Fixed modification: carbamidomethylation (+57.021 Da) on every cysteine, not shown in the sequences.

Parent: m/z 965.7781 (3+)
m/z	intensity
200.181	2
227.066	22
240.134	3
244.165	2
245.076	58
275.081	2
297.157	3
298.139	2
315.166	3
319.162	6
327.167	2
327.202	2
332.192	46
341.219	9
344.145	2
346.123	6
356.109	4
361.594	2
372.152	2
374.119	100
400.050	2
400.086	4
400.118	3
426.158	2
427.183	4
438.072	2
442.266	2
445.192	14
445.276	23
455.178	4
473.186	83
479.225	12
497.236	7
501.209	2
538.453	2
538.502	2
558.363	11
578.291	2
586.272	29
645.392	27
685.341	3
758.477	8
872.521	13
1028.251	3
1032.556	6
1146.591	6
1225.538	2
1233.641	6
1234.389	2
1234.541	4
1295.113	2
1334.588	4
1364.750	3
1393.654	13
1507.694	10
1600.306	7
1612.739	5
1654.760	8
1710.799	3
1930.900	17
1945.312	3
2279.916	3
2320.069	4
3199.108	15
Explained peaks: 227.07: b2-H2O, 245.08: b2, 275.08: int(NC), 315.17: y3-NH3, 327.20: int(IVN), 332.19: y3, 344.15: int(DEV), 346.12: a3, 356.11: b3-H2O, 372.15: int(NEQ), 374.12: b3, 445.19: a4, 445.28: y4, 455.18: b4-H2O, 473.19: b4, 558.36: y5, 586.27: b5, 645.39: y6, 685.34: b6, 758.48: y7, 872.52: y8, 1032.56: y9, 1146.59: y10, 1393.65: y12, 1507.69: y13, 1654.76: y14
Matches:
- [+42.0106]-SDEVIVNANEQFNCSNCNLSLIGQK (prob. 0.99)
Elemental formula: C119H191N35O45S2; Error: -1.7 ppm; Matched intensity: 76%

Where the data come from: This sample is of Schistosoma mansoni origin. Sample conditions: material: esophageal fragment of adult worm; time: adult, 45 days after mouse infection. Proteolysis was carried out with trypsin. Instrument | Q Exactive HF.